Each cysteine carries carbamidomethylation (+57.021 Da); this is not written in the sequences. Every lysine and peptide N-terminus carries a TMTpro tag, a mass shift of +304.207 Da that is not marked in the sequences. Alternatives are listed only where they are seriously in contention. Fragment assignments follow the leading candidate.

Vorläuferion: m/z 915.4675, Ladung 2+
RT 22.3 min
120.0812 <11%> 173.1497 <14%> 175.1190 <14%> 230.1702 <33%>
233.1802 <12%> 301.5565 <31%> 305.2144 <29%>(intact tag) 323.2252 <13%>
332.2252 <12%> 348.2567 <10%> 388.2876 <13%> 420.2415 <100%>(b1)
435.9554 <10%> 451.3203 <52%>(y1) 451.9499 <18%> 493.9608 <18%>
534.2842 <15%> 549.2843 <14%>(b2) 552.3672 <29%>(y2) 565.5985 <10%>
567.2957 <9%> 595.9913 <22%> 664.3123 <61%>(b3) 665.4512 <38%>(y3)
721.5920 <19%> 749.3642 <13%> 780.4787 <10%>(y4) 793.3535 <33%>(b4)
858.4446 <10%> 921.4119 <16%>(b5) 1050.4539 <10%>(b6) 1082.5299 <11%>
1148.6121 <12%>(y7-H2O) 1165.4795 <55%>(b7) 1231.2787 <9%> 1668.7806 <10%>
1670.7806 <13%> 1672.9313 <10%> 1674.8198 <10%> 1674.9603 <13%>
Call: DEDEQEDLTK (confidence 99%)
Elemental formula: C64[13C]14H126N14[15N]4O31
Precursor error: +0.9 ppm
Intensity explained: 54%
Cleavages seen: 9 of 9
Measured neutral mass: 1828.920 Da
Order taken from the database: none

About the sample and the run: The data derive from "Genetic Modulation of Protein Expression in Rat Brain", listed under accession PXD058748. In terms of species, the sample is from Rattus norvegicus. Sample conditions: material: whole brain. Enzyme: trypsin. Fragmentation was carried out by HCD, with Orbitrap Fusion as the instrument.